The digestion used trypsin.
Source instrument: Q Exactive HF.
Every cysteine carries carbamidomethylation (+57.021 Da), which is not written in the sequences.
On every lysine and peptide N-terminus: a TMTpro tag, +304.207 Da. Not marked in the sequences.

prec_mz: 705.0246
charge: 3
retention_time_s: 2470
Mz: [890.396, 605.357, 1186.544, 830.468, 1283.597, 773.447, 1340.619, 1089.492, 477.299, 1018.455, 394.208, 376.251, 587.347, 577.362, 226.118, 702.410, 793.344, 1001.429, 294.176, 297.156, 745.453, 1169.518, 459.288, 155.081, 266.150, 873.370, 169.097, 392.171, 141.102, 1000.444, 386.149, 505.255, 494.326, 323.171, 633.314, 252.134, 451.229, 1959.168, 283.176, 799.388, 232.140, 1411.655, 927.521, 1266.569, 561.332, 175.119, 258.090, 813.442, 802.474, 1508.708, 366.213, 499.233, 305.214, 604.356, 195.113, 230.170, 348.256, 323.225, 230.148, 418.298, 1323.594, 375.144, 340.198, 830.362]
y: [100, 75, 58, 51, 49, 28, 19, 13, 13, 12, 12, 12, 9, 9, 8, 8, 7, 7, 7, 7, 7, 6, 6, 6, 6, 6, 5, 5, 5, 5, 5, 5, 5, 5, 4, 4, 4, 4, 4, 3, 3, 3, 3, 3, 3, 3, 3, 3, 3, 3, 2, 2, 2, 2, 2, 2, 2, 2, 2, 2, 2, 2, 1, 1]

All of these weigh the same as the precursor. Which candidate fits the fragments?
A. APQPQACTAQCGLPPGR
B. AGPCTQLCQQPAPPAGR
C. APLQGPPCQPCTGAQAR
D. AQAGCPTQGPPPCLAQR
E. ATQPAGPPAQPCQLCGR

E. In terms of matched b and y ions, the counts are 3 for A, 3 for B, 2 for C, 2 for D and 21 for E.

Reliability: 99%
Fragment ions: int(PA-CO) = 141.102 | int(GP) = 155.081 | int(PA) = 169.097 | y_1 = 175.119 | int(PP) = 195.113 | int(QP) = 226.118 | y_2 = 232.140 | int(GPP) = 252.134 | int(PC) = 258.090 | int(PPA) = 266.150 | int(QPA) = 297.156 | cleaved tag = 305.214 | int(PAGP) = 323.171 | a_1 = 348.256 | y_3-NH3 = 375.144 | b_1 = 376.251 | int(QPC) = 386.149 | y_3 = 392.171 | int(PPAQ) = 394.208 | b_2-H2O = 459.288 | b_2 = 477.299 | int(PCQL) = 499.233 | y_4 = 505.255 | a_3 = 577.362 | b_3-H2O = 587.347 | b_3 = 605.357 | y_5 = 633.314 | b_4 = 702.410 | a_5 = 745.453 | b_5 = 773.447 | y_6 = 793.344 | a_6 = 802.474 | b_6-NH3 = 813.442 | b_6 = 830.468 | y_7-NH3 = 873.370 | y_7 = 890.396 | b_7 = 927.521 | y_8-NH3 = 1001.429 | y_8 = 1018.455 | y_9 = 1089.492 | y_10-NH3 = 1169.518 | y_10 = 1186.544 | y_11-NH3 = 1266.569 | y_11 = 1283.597 | y_12-NH3 = 1323.594 | y_12 = 1340.619 | y_13 = 1411.655 | y_14 = 1508.708